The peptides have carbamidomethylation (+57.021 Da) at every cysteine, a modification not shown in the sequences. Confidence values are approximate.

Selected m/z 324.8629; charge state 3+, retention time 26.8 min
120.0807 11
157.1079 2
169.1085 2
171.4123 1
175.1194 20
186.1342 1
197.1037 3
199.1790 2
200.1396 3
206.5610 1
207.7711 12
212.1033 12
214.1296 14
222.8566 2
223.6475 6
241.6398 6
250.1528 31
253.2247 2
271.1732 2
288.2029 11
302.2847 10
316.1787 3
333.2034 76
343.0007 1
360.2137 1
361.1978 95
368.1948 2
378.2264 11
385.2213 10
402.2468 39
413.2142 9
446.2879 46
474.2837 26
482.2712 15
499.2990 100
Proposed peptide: RGFIPNIR [confident]
Modifications: none | Mass error: +0.4 ppm | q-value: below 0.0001 | Neutral mass: 971.567 Da | Order not shown by the fragments: R1-G2
Assignments:
120.0807 11 immonium F
157.1079 2 y1-H2O
169.1085 2 ?
171.4123 1 ?
175.1194 20 y1
186.1342 1 a2
197.1037 3 b2-NH3
199.1790 2 ?
200.1396 3 ?
206.5610 1 ?
207.7711 12 ?
212.1033 12 int. PN
214.1296 14 b2
222.8566 2 ?
223.6475 6 ?
241.6398 6 y4-NH3²⁺
250.1528 31 y4²⁺
253.2247 2 ?
271.1732 2 y2-NH3
288.2029 11 y2
302.2847 10 ?
316.1787 3 ?
333.2034 76 a3
343.0007 1 ?
360.2137 1 ?
361.1978 95 b3
368.1948 2 ?
378.2264 11 ?
385.2213 10 y3-NH3
402.2468 39 y3
413.2142 9 ?
446.2879 46 a4
474.2837 26 b4
482.2712 15 y4-NH3
499.2990 100 y4

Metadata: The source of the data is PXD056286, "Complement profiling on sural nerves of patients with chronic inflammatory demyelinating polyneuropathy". The sample was prepared from Homo sapiens. The sample: material: sural nerve. The protease used was trypsin. Recorded with HCD fragmentation (instrument: Q Exactive HF).